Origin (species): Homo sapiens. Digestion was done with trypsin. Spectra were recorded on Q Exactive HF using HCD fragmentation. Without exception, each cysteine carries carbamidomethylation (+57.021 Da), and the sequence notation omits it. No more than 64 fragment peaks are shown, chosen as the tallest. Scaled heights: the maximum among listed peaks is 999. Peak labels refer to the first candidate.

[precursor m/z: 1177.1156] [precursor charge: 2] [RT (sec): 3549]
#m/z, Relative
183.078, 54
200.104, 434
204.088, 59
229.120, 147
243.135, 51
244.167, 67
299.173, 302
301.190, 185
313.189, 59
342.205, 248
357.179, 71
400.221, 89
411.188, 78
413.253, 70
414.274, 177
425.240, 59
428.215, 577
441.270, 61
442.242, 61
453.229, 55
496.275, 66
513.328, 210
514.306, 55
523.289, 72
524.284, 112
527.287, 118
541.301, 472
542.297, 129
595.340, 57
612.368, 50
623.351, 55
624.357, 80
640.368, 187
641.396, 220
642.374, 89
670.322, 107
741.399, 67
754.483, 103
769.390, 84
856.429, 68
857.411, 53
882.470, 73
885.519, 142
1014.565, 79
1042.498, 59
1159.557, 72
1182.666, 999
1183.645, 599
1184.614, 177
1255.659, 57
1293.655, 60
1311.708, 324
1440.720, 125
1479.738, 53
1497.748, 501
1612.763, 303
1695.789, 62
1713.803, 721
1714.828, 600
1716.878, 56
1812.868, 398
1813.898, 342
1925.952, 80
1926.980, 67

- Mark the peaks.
  1182.666 is y11, 1713.803 is y16, 428.215 is b4, 1497.748 is y14, 541.301 is b5, 200.104 is b2, 1311.708 is y12, 1612.763 is y15, 299.173 is b3, 342.205 is internal-VEI, 641.396 is y6, 640.368 is b6, 301.190 is y3, 414.274 is y4, 229.120 is internal-VE, 885.519 is y8, 1440.720 is y13, 670.322 is internal-PAEMIQ, 754.483 is y7, 400.221 is a4, 1925.952 is y18, 1014.565 is y9, 411.188 is b4-NH3, 523.289 is b5-H2O, 357.179 is internal-QVE, 856.429 is b8, 244.167 is y2, 1695.789 is b16-NH3, 441.270 is internal-VEIV, 1042.498 is b10, 623.351 is b6-NH3, 183.078 is b2-NH3, 1479.738 is y14-H2O, 857.411 is y16^2, 243.135 is internal-EI, 612.368 is a6

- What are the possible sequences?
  {"AQVEIVTDGEEPAEMIQVLGPK": 0.99}

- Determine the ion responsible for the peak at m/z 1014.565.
  m/z: 1014.565 | Ion: y9 | Description: the last 9 residues (EMIQVLGPK), charge 1+

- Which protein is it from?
  Macrophage-capping protein (CAPG, P40121), residues 206 to 227.

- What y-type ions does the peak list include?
  y2, y3, y4, y6, y7, y8, y9, y11, y12, y13, y14, y15, y16 and y18.